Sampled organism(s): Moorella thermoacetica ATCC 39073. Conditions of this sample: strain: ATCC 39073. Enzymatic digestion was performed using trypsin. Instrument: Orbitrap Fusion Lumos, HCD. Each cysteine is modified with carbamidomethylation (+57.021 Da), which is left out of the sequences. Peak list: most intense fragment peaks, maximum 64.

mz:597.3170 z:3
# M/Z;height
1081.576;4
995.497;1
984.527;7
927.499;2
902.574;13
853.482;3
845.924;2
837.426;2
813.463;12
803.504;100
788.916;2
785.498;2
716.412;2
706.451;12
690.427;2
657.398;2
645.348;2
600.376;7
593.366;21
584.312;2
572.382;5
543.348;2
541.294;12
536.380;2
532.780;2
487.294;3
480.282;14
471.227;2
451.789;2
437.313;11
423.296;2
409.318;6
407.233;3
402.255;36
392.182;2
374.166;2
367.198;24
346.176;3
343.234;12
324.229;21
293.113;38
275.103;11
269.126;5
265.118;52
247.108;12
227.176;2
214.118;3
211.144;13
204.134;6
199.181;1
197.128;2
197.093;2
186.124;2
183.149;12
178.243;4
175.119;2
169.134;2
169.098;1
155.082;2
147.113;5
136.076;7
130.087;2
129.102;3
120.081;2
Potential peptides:
* VNTWGHEIYFSIPVK [good, 90%]
Modifications: none
Formula: C86H124N20O22
Calculated monoisotopic mass: 1788.9199 Da
Explained intensity: 9%
Cleavages seen: 8 of 14
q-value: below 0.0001
Residues the ladder does not order: T3-W4, G5-I8, S11-I12, P13-V14
Annotation:
343.234	y3
136.076	imm(Y)
147.113	y1
853.482	y7
129.102	y1-H2O
214.118	b2
130.087	y1-NH3
690.427	y6
186.124	a2
837.426	y14-NH3 2+
120.081	imm(F)
788.916	y13 2+
197.093	b2-NH3
543.348	y5
645.348	y11 2+
845.924	y14 2+
Probably co-isolated: EYVPLLIYGK, charge 2, m/z 597.84; its peaks: y2 204.134, b2 293.113, y3 367.198, b3 392.182, y4 480.282, y5 593.366, y6 706.451, y7 803.504, y8 902.574